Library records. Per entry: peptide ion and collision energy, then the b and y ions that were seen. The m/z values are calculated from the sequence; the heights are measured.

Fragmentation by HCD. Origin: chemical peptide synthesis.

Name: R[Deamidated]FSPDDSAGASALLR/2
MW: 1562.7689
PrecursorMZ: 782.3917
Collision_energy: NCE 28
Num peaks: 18
175.119 4 y1
288.203 3 y2
305.161 8 b2
392.193 15 b3
401.287 3 y3
472.324 3 y4
559.356 10 y5
586.799 100 y12++
630.315 47 y13++
687.415 26 y7
703.849 3 y14++
758.452 15 y8
845.484 17 y9
960.511 12 y10
1075.538 10 y11
1172.591 52 y12
1259.623 25 y13
1406.691 3 y14

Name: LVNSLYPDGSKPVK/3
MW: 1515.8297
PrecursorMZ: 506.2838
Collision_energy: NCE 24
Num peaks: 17
147.113 2 y1
213.160 39 b2
308.195 4 y6++
327.203 6 b3
343.234 3 y3
414.235 30 b4
495.766 24 y9++
527.319 2 b5
552.308 9 y10++
595.824 17 y11++
615.382 4 y6
652.846 100 y12++
702.380 12 y13++
730.409 3 y7
827.462 37 y8
990.525 9 y9
1103.609 2 y10

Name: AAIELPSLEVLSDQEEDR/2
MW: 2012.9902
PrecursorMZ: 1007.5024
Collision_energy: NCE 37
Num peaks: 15
143.081 7 b2
175.119 43 y1
256.166 47 b3
290.146 7 y2
385.208 45 b4
419.188 10 y3
498.292 6 b5
676.290 58 y5
878.349 27 y7
991.433 31 y8
1090.501 25 y9
1219.544 20 y10
1332.628 12 y11
1419.660 12 y12
1516.713 100 y13

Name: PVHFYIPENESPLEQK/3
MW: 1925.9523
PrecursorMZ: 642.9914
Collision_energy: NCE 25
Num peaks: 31
147.113 6 y1
275.171 10 y2
307.679 16 y5++
322.663 8 b5++
334.187 6 b3
351.195 7 y6++
379.205 7 b6++
404.214 6 y3
427.732 7 b7++
472.738 4 y8++
481.256 10 b4
492.253 7 b8++
517.298 6 y4
549.274 11 b9++
585.786 88 y10++
613.796 19 b10++
614.351 60 y5
642.328 4 y11++
644.319 56 b5
657.312 6 b11++
701.383 51 y6
705.838 1 b12++
757.403 100 b6
830.425 14 y7
944.468 30 y8
983.499 12 b8
1073.511 8 y9
1097.542 5 b9
1170.564 13 y10
1226.584 1 b10
1313.616 1 b11

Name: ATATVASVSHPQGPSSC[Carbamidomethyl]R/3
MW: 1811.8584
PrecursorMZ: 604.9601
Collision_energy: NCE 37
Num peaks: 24
173.092 21 b2
175.119 4 y1
244.129 1 b3
335.150 2 y2
345.177 8 b4
422.182 1 y3
444.245 1 b5
444.703 10 y8++
513.233 7 y9++
556.749 6 y10++
606.266 9 y5
649.799 13 y12++
663.288 17 y6
685.318 26 y13++
734.852 7 y14++
785.376 5 y15++
791.346 6 y7
820.894 3 y16++
888.399 100 y8
1025.458 8 y9
1112.490 12 y10
1211.559 2 y11
1298.591 3 y12
1369.628 2 y13

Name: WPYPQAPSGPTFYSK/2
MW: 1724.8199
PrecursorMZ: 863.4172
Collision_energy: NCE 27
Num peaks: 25
147.113 8 y1
234.145 20 y2
284.139 19 b2
397.208 14 y3
447.203 67 b3
492.245 2 y9++
544.277 8 y4
640.320 46 y12++
672.314 5 b5
721.851 44 y13++
742.377 6 y6
743.351 19 b6
770.378 20 y14++
799.398 8 y7
886.430 4 y8
927.436 2 b8
983.483 57 y9
1054.520 21 y10
1182.579 15 y11
1279.632 100 y12
1329.626 11 b12
1442.695 17 y13
1492.690 8 b13
1539.748 6 y14
1579.722 5 b14

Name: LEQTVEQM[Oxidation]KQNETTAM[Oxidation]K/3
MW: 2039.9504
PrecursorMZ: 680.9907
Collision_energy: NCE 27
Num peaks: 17
147.113 13 y1
243.134 89 b2
294.148 17 y2
365.185 5 y3
371.193 24 b3
466.233 8 y4
472.240 8 b4
567.281 19 y5
607.281 16 y10++
671.310 19 y11++
696.323 13 y6
735.832 53 y12++
785.366 46 y13++
810.366 25 y7
835.890 94 y14++
899.919 100 y15++
964.440 35 y16++

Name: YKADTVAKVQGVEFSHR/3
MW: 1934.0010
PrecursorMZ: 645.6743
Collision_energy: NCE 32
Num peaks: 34
175.119 22 y1
292.166 46 b2
312.178 6 y2
363.203 16 b3
387.698 1 y6++
399.210 10 y3
416.209 2 y7++
478.230 8 b4
480.238 4 y8++
488.777 2 b9++
529.773 5 y9++
546.278 19 y4
552.806 2 b10++
579.277 2 b5
581.317 1 b11++
593.820 15 y10++
629.339 22 y11++
630.851 1 b12++
675.321 26 y5
678.346 6 b6
678.873 8 y12++
729.397 22 y13++
749.383 7 b7
774.389 9 y6
786.910 25 y14++
822.429 100 y15++
831.411 50 y7
877.478 4 b8
886.476 5 y16++
959.469 40 y8
976.546 2 b9
1058.538 29 y9
1186.633 10 y10
1257.670 8 y11

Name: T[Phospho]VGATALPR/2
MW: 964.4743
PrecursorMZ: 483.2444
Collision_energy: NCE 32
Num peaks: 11
175.119 4 y1
272.172 9 y2
279.174 1 y5++
281.090 3 b2
385.256 8 y3
392.737 2 y8++
456.293 17 y4
557.341 36 y5
628.378 71 y6
685.399 100 y7
784.468 28 y8

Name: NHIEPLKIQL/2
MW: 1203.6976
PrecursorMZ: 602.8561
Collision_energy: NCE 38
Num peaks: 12
132.102 5 y1
252.109 100 b2
260.160 8 y2
365.193 35 b3
373.245 2 y3
494.236 31 b4
501.340 8 y4
591.289 4 b5
704.373 16 b6
711.476 9 y6
832.468 3 b7
840.519 2 y7